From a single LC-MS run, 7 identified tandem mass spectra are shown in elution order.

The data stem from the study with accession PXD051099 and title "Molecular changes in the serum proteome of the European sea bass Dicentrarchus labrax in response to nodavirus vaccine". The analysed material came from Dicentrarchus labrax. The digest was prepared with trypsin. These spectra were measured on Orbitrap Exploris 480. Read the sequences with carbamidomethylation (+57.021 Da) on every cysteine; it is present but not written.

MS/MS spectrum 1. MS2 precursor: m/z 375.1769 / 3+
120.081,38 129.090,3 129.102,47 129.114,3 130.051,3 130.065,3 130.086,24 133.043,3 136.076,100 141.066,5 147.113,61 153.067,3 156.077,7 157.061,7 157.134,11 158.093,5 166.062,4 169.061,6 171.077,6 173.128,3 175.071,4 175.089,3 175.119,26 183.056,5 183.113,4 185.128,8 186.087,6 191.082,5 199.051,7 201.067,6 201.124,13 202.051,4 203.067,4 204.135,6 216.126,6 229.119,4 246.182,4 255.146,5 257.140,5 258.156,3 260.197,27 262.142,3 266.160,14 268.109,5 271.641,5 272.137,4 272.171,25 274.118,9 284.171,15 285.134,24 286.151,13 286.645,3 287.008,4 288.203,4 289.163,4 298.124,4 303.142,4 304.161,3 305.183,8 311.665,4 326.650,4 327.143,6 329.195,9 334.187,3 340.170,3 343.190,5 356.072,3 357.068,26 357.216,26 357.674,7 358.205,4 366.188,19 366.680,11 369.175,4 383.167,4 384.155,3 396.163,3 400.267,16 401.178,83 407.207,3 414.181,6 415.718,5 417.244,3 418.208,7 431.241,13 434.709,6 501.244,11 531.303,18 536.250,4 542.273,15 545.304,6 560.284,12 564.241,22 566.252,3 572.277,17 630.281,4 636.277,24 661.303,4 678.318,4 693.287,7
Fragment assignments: 147.11 (y1), 284.17 (y2), 431.24 (y3), 216.13 (y3++), 560.28 (y4), 286.15 (b2), 401.18 (b3), 564.24 (b4), 693.29 (b5), 129.10 (y1-H2O), 130.09 (y1-NH3), 266.16 (y2-H2O), 542.27 (y4-H2O), 271.64 (y4-H2O++), 383.17 (b3-H2O), 384.16 (b3-NH3), 129.11 (a1), 258.16 (a2), 536.25 (a4), 369.18 (prec-H2O+++), 257.14 (internal FH-CO), 285.13 (internal FH), 414.18 (internal EFH), 120.08 (imm(F)), 136.08 (imm(Y))
Sequence: REDYEFHK [confident]

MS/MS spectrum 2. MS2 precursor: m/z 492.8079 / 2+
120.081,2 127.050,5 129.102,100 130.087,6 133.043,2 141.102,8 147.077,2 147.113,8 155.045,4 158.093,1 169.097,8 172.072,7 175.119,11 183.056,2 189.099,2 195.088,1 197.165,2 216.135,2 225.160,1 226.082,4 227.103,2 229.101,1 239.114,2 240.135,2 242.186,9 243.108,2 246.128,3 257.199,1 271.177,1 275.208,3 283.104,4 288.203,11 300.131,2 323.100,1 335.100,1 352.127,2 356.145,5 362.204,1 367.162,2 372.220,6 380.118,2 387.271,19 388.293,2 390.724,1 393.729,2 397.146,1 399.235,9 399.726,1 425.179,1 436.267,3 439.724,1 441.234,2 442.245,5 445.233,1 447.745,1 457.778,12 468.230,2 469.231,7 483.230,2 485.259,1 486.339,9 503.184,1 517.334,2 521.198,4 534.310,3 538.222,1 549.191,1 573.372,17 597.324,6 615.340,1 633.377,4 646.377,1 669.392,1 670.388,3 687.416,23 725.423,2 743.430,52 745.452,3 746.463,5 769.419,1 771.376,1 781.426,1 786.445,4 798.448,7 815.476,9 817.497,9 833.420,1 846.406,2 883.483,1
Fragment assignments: 147.11 (y1), 388.29 (y3), 227.10 (b2), 356.15 (b3), 469.23 (b4), 597.32 (b5), 725.42 (b6), 129.10 (y1-H2O), 130.09 (y1-NH3), 242.19 (y2-H2O), 441.23 (a4)
Sequence: EPEIKKIK [fairly confident]
Another precursor seems to contribute: GNQNSVVLR, charge 2, m/z 493.77; its peaks: 172.07 (b2), 175.12 (y1), 288.20 (y2), 300.13 (b3), 387.27 (y3), 486.34 (y4), 573.37 (y5), 687.42 (y6), 815.48 (y7)

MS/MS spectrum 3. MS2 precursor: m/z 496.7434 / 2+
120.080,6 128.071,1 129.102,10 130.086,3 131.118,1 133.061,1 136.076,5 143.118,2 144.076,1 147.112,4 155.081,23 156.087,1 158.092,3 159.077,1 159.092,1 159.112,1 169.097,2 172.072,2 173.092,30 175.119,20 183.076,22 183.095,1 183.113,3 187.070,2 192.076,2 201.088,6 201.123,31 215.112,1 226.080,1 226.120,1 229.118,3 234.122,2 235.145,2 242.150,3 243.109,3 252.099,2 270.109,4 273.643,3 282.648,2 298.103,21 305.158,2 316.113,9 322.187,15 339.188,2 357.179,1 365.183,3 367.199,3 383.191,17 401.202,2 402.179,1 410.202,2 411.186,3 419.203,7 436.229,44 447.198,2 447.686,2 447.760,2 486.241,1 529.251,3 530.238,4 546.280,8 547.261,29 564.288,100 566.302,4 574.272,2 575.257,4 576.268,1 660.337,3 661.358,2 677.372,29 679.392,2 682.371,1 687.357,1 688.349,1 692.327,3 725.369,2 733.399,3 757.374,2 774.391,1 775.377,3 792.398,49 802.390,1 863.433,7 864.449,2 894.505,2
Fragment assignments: 175.12 (y1), 322.19 (y2), 436.23 (y3), 564.29 (y4), 282.65 (y4++), 677.37 (y5), 339.19 (y5++), 792.40 (y6), 863.43 (y7), 201.09 (b2), 316.11 (b3), 158.09 (y1-NH3), 305.16 (y2-NH3), 419.20 (y3-NH3), 546.28 (y4-H2O), 547.26 (y4-NH3), 774.39 (y6-H2O), 775.38 (y6-NH3), 183.08 (b2-H2O), 298.10 (b3-H2O), 411.19 (b4-H2O), 173.09 (a2), 159.08 (internal AD-CO), 187.07 (internal AD), 201.12 (internal DI-CO), 215.11 (internal QN-CO), 229.12 (internal DI), 242.15 (internal IQ), 243.11 (internal QN), 357.18 (internal DIQ), 120.08 (imm(F))
Sequence: EADIQNFR [confident]

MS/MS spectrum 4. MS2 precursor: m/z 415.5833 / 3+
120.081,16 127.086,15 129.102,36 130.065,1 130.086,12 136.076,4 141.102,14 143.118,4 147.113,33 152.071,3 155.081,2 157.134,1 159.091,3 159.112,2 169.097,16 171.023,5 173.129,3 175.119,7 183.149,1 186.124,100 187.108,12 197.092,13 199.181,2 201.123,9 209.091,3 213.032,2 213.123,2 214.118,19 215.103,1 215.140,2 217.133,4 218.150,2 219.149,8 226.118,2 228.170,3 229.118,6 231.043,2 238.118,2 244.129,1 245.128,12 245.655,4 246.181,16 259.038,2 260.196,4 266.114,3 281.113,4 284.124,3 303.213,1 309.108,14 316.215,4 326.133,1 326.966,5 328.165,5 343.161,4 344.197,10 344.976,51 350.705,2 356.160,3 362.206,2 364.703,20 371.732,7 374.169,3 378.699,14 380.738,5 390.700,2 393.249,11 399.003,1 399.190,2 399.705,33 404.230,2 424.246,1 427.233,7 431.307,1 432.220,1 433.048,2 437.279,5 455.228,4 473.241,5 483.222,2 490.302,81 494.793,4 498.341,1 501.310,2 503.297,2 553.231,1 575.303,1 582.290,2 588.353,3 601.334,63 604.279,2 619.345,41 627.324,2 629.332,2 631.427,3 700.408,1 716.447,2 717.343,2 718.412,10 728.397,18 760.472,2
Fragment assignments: 147.11 (y1), 218.15 (y2), 404.23 (y3), 588.35 (y5), 716.45 (y6), 501.31 (y9++), 244.13 (b2), 129.10 (y1-H2O), 130.09 (y1-NH3), 201.12 (y2-NH3), 226.12 (b2-H2O), 159.09 (imm(W))
Sequence: DKSVVKAIWAK [fairly confident]

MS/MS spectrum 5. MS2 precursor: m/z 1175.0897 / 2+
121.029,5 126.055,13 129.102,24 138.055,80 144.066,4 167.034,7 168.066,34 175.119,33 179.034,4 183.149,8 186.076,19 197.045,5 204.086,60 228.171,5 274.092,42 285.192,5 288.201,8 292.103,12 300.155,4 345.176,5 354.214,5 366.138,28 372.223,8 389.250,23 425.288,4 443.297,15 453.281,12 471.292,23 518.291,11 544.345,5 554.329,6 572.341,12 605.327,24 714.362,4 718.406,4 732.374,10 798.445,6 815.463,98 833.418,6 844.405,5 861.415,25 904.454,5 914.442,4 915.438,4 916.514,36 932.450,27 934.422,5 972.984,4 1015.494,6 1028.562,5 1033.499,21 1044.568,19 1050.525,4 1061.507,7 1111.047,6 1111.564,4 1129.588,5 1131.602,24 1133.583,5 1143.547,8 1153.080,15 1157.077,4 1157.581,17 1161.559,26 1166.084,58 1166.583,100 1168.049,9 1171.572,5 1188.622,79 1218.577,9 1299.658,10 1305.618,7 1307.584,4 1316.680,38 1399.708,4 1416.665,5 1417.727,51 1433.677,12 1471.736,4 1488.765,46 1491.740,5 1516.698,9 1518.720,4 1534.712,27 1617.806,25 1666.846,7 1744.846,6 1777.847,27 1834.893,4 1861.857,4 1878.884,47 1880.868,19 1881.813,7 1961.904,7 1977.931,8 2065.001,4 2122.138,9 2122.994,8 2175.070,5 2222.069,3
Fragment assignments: 175.12 (y1), 288.20 (y2), 389.25 (y3), 518.29 (y4), 605.33 (y5), 718.41 (y6), 815.46 (y7), 916.51 (y8), 1044.57 (y9), 1131.60 (y10), 1188.62 (y11), 1316.68 (y12), 1417.73 (y13), 1488.77 (y14), 1617.81 (y15), 1777.85 (y16), 1878.88 (y17), 2065.00 (y19), 1061.51 (y20++), 1111.05 (y21++), 228.17 (b2), 285.19 (b3), 372.22 (b4), 471.29 (b5), 572.34 (b6), 732.37 (b7), 861.42 (b8), 932.45 (b9), 1033.50 (b10), 1161.56 (b11), 1218.58 (b12), 1305.62 (b13), 1433.68 (b14), 1534.71 (b15), 1744.85 (b17), 2175.07 (b21), 1299.66 (y12-NH3), 1399.71 (y13-H2O), 1471.74 (y14-NH3), 1861.86 (y17-NH3), 354.21 (b4-H2O), 453.28 (b5-H2O), 554.33 (b6-H2O), 714.36 (b7-H2O), 914.44 (b9-H2O), 1015.49 (b10-H2O), 1143.55 (b11-H2O), 1516.70 (b15-H2O), 443.30 (a5), 544.35 (a6), 833.42 (a8), 904.45 (a9), 1166.08 (prec-H2O++), 1166.58 (prec-NH3++), 345.18 (internal GSVT), 915.44 (b9-H2O isotope)
Sequence: KVGSVTCEATQGSQTPLSETLR [confident]

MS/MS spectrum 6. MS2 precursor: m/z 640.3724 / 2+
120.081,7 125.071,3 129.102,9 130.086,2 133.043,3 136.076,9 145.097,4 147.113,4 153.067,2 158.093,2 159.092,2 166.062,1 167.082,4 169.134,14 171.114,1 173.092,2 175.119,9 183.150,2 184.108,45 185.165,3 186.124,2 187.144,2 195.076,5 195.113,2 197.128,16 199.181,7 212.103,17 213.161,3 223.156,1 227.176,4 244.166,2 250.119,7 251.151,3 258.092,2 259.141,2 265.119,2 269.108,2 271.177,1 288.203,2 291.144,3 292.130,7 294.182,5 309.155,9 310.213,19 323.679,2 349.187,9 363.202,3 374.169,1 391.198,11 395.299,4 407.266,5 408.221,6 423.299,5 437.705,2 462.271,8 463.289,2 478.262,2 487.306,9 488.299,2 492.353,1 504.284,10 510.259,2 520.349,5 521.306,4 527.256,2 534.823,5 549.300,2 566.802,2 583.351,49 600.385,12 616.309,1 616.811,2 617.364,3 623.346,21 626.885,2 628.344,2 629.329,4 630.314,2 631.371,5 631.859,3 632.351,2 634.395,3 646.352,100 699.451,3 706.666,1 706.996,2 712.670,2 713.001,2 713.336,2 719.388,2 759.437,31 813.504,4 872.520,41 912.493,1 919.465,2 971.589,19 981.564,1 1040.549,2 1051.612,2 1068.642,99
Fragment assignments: 175.12 (y1), 462.27 (y4), 549.30 (y5), 646.35 (y6), 323.68 (y6++), 759.44 (y7), 872.52 (y8), 971.59 (y9), 1068.64 (y10), 534.82 (y10++), 583.35 (y11++), 212.10 (b2), 309.16 (b3), 408.22 (b4), 521.31 (b5), 634.40 (b6), 158.09 (y1-NH3), 259.14 (y2-NH3), 628.34 (y6-H2O), 629.33 (y6-NH3), 1051.61 (y10-NH3), 195.08 (b2-NH3), 291.14 (b3-H2O), 292.13 (b3-NH3), 391.20 (b4-NH3), 504.28 (b5-NH3), 617.36 (b6-NH3), 184.11 (a2), 631.37 (prec-H2O++), 631.86 (prec-NH3++), 169.13 (internal PV-CO), 185.17 (internal VL-CO), 195.11 (internal PP), 197.13 (internal PV), 199.18 (internal LI-CO), 213.16 (internal VL), 227.18 (internal LI), 294.18 (internal PPV), 310.21 (internal PVL), 407.27 (internal PPVL), 423.30 (internal PVLI), 520.35 (internal PPVLI)
Sequence: NPPVLIPSSVTR [confident]

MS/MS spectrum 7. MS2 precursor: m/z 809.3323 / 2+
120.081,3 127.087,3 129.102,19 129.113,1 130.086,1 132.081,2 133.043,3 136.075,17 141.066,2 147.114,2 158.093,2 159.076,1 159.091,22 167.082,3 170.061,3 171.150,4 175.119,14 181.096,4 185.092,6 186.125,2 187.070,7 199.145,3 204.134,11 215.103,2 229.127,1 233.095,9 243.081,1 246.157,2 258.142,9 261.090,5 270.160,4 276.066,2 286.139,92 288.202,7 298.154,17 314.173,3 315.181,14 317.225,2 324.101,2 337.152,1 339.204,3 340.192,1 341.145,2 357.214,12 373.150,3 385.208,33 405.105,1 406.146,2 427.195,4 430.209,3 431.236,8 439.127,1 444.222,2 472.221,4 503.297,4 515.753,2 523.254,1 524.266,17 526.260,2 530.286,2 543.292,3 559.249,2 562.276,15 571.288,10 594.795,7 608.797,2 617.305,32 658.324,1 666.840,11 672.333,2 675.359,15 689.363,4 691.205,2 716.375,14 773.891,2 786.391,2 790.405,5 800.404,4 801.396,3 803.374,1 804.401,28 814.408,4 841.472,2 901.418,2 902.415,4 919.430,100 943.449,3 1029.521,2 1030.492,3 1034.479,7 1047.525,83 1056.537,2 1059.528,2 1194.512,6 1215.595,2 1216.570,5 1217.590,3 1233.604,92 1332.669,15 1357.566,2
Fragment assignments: 147.11 (y1), 204.13 (y2), 503.30 (y4), 689.36 (y6), 790.41 (y7), 1034.48 (y9), 1194.51 (y10), 1357.57 (y11), 261.09 (b2), 129.10 (y1-H2O), 130.09 (y1-NH3), 186.13 (y2-H2O), 672.33 (y6-NH3), 902.42 (y8-NH3), 243.08 (b2-H2O), 406.15 (b3-H2O), 233.10 (a2), 133.04 (imm(C(cam))), 136.08 (imm(Y)), 159.09 (imm(W))
Sequence: EMYCDETGEWIGK [fairly confident]